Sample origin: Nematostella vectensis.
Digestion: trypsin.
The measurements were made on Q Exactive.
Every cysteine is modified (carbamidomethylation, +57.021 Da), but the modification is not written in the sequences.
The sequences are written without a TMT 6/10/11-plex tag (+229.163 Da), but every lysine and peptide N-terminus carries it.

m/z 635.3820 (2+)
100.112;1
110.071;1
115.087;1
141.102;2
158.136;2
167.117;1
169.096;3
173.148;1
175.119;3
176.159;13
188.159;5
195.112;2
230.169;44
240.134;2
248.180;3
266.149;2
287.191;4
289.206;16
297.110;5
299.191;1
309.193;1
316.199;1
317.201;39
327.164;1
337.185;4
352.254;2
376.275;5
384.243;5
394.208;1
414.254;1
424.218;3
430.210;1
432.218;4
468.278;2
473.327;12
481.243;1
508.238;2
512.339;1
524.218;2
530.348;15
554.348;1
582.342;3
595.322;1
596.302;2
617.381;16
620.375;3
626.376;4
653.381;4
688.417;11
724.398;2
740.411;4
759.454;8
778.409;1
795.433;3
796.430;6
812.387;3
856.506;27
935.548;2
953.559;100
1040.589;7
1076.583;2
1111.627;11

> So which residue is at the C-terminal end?
Lysine, symbol K.

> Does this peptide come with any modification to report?
None.

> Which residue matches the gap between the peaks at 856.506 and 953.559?
The residue matching the gap of 97.053 is proline (P), residue mass 97.053.

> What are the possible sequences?
SPPAASGPK
Assignment confidence: very strong
Other candidates: -

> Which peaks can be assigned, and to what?
141.102,int(PA-CO)
167.117,int(PP-CO)
169.096,int(PA)
195.112,int(PP)
230.169,cleaved tag
240.134,int(PAA)
266.149,int(PPA)
289.206,a1
309.193,y4^2
317.201,b1
327.164,int(PAAS)
337.185,int(PPAA)
376.275,y1
414.254,b2
424.218,int(PPAAS)
468.278,y8-H2O^2
473.327,y2
512.339,y3-H2O
530.348,y3
554.348,a4
582.342,b4
617.381,y4
626.376,p-H2O^2
653.381,b5
688.417,y5
740.411,b6
759.454,y6
856.506,y7
935.548,y8-H2O
953.559,y8

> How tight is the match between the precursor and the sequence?
m/z calculated: 635.3820. Resulting error: 0.0 ppm.

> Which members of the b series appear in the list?
b1, b2, b4, b5 and b6.

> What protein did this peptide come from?
RRM domain-containing protein (NEMVEDRAFT_v1g89518, A7RPZ7), residues 21 to 29.

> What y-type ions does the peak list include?
y1, y2, y3, y4, y5, y6, y7 and y8.